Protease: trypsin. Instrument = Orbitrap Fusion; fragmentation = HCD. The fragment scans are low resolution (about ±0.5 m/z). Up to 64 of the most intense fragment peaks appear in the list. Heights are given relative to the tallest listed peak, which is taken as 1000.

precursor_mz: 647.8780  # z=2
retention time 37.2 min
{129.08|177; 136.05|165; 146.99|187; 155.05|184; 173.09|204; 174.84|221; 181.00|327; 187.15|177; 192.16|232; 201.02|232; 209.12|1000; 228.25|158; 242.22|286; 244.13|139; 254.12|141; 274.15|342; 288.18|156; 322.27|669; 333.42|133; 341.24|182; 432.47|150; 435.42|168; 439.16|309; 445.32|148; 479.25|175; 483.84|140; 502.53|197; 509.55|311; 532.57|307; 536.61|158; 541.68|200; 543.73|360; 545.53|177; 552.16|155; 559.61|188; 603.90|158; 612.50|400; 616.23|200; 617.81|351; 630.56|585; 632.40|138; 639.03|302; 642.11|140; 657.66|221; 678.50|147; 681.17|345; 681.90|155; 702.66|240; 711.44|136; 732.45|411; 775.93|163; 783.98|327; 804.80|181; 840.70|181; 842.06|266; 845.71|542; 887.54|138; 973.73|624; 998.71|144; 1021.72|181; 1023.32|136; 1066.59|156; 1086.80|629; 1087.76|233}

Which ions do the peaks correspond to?
274.15 = y2, 617.81 = y5, 732.45 = y6, 845.71 = y7, 973.73 = y8, 1086.80 = y9, 612.50 = y10^2, 209.12 = b2, 322.27 = b3, 678.50 = b6, 1021.72 = b9, 432.47 = b4-H2O, 545.53 = b5-H2O, 181.00 = a2, 639.03 = parent-H2O^2, 1087.76 = y9 iso1

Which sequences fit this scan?
AHLKLDTLEVR
Probability correct: 0.99

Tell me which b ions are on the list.
b2, b3, b6 and b9.